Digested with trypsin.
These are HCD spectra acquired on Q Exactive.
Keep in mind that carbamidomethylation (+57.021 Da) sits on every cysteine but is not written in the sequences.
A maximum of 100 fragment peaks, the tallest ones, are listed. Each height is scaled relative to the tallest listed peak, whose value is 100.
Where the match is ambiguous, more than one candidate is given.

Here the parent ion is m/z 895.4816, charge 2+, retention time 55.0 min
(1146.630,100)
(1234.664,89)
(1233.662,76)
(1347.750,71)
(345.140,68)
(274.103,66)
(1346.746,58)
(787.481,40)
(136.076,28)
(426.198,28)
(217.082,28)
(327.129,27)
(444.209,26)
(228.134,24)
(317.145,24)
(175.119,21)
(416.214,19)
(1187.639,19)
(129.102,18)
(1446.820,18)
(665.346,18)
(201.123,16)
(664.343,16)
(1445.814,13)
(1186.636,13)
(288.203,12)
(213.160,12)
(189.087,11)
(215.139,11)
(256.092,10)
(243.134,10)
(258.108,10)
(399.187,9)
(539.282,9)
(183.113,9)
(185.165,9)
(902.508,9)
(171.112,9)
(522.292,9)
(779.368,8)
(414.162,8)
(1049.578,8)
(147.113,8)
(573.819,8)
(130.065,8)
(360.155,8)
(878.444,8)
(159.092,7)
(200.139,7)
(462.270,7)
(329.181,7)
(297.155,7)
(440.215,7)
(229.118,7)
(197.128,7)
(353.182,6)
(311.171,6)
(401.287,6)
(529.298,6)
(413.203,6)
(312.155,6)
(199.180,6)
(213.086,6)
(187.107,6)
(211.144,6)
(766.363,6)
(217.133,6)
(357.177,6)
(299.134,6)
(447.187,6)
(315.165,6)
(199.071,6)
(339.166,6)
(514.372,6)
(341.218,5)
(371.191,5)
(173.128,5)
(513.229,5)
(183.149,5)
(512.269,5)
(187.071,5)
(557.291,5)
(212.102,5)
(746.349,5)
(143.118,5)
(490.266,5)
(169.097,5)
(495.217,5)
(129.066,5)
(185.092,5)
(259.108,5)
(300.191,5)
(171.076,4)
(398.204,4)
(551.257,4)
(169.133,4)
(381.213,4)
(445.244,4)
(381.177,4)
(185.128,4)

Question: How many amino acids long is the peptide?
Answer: Residue count: 16.

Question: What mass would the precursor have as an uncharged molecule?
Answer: 1788.949 Da = 2 × (m/z − 1.00728).

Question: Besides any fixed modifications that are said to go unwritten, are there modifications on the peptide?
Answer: Modifications to report: none.

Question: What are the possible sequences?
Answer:
* SEGAVLSPFDSWLILR - 0.99

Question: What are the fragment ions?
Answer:
y9: 1146.63
y10+i: 1234.66
y10: 1233.66
y11+i: 1347.75
b4: 345.14
b3: 274.10
y11: 1346.75
y6: 787.48
b5-H2O: 426.20
b2: 217.08
b4-H2O: 327.13
b5: 444.21
GAV internal: 228.13
a4: 317.15
y1: 175.12
a5: 416.21
y12+i: 1446.82
LS internal: 201.12
y12: 1445.81
y2: 288.20
VL internal: 213.16
a2: 189.09
b3-H2O: 256.09
EGA internal: 258.11
b6-H2O: 539.28
LS-H2O internal: 183.11
VL-CO internal: 185.17
y7: 902.51
AV internal: 171.11
y8: 1049.58
y9²⁺: 573.82
PFD internal: 360.16
imm(W): 159.09
y3: 401.29
a6: 529.30
EGAV internal: 357.18
SPFD internal: 447.19
b2-H2O: 199.07
y4: 514.37
GAVL internal: 341.22
LS-CO internal: 173.13
EG internal: 187.07
b6: 557.29
PFDSWL internal: 746.35
AV-CO internal: 143.12
GA internal: 129.07
SP internal: 185.09
VLS internal: 300.19
LSPF internal: 445.24

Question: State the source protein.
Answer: Cys/Met metabolism pyridoxal-phosphate-dependent protein (Cthe_2799, A3DJ69, Acetivibrio thermocellus), residues 234 to 249.

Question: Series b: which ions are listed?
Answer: b2, b3, b4, b5 and b6.